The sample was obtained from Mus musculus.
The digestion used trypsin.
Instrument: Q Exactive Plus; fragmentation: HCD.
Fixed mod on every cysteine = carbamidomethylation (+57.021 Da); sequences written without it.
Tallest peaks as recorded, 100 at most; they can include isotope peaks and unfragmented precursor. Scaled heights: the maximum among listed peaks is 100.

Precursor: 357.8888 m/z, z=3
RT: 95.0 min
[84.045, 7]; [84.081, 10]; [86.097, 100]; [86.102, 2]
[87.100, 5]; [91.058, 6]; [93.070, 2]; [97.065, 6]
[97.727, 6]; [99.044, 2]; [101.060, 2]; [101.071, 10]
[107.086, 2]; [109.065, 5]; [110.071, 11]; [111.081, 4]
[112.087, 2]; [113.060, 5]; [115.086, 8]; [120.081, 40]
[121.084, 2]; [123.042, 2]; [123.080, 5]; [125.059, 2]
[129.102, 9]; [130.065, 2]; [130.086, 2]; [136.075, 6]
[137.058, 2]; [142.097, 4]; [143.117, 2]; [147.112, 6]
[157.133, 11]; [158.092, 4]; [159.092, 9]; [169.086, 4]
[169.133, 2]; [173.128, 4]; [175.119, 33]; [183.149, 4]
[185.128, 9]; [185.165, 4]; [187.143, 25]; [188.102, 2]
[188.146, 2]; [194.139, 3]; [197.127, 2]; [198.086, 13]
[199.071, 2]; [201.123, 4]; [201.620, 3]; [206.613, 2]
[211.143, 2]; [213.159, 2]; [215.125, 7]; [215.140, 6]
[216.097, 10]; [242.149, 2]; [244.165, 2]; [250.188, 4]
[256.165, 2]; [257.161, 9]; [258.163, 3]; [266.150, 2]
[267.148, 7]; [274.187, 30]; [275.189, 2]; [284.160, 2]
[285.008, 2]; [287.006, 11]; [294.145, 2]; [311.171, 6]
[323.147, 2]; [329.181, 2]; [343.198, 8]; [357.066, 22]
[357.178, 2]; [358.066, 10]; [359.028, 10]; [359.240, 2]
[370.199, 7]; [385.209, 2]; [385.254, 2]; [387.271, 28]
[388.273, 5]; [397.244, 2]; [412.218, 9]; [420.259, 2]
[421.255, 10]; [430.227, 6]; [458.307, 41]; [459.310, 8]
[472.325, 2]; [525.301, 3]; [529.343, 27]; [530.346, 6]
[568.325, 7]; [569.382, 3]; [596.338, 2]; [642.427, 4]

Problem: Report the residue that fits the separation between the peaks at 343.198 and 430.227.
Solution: They sit 87.029 apart, and that matches serine (S) (residue mass 87.032).

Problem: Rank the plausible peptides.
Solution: TIQSLAAIVR (0.99)

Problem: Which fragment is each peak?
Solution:
84.05 imm Q-NH3
86.10 imm L/I
87.10 imm L/I isotope
101.07 imm Q
112.09 imm R-NH3
157.13 int. LA-CO
158.09 y1-NH3
173.13 int. SL-CO
175.12 y1
185.13 int. LA
185.17 int. IV-CO
187.14 a2
188.10 int. QS-CO
188.15 a2 isotope
194.14 y3 2+
197.13 b2-H2O
198.09 int. QS-H2O
201.12 int. SL
213.16 int. IV
215.14 b2
216.10 int. QS
242.15 int. IQ
256.17 int. LAA
257.16 y2-NH3
258.16 y2-NH3 isotope
274.19 y2
275.19 y2 isotope
311.17 int. IQS-H2O
329.18 int. IQS
343.20 b3
387.27 y3
388.27 y3 isotope
412.22 b4-H2O
420.26 y8-H2O 2+
430.23 b4
458.31 y4
459.31 y4 isotope
525.30 b5-H2O
529.34 y5
530.35 y5 isotope
596.34 b6-H2O
642.43 y6

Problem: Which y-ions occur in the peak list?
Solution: y1, y2, y3, y4, y5 and y6.

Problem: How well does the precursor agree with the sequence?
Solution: By calculation the m/z is 357.8889, which means an error of -0.2 ppm.

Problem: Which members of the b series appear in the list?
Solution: b2, b3 and b4.